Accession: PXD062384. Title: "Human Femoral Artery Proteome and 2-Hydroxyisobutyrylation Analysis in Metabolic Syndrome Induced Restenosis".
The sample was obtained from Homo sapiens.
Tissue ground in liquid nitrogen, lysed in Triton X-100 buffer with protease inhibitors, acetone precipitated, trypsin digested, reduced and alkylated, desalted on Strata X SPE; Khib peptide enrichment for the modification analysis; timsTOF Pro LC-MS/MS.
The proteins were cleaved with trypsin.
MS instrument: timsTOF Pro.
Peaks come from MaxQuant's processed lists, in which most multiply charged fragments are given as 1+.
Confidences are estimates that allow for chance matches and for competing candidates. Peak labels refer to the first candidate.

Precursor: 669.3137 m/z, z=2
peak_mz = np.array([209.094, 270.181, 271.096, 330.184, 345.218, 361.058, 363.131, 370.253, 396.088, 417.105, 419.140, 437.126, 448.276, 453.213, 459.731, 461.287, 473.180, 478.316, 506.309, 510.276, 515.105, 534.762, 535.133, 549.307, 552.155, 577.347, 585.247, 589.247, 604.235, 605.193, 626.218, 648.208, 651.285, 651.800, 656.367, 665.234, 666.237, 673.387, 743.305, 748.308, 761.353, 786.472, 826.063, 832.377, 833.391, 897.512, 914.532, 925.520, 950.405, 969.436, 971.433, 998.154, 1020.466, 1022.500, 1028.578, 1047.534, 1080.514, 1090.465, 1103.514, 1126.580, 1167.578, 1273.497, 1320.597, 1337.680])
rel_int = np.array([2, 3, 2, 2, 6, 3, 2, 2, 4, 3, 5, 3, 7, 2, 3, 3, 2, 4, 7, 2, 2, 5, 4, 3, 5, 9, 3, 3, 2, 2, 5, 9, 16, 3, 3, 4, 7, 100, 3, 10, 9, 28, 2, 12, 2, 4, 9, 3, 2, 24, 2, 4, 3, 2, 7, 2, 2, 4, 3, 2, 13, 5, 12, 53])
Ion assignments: 448.276 (y(4)) | 673.387 (y(6)) | 786.472 (y(7)) | 914.532 (y(8)) | 1028.578 (y(9)) | 552.155 (b(4)) | 665.234 (b(5)) | 1090.465 (b(9)) | 656.367 (y(6)-NH3) | 897.512 (y(8)-NH3) | 549.307 (y(10)-H2O++) | 535.133 (b(4)-NH3) | 648.208 (b(5)-NH3)
Call: C[Cysteinyl]SNQLPQSITK
Certainty: 85%
Alternative assignments: another sequence or form (confidence 15%)
Mods: cysteinylation on C1
Formula: C53H92N16O20S2
Calculated mass: 1336.6115 Da
Mass error: +1.0 ppm
Matched intensity: 39%
Bonds covered: 6 of 10
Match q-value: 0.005
Protein: Fibrillin-1 (FBN1, P35555)
Protein's organism: Homo sapiens
Neutral mass: 1336.613 Da
Stretches of unproven order: C1-S2, P6-Q7, S8-I9, T10-K11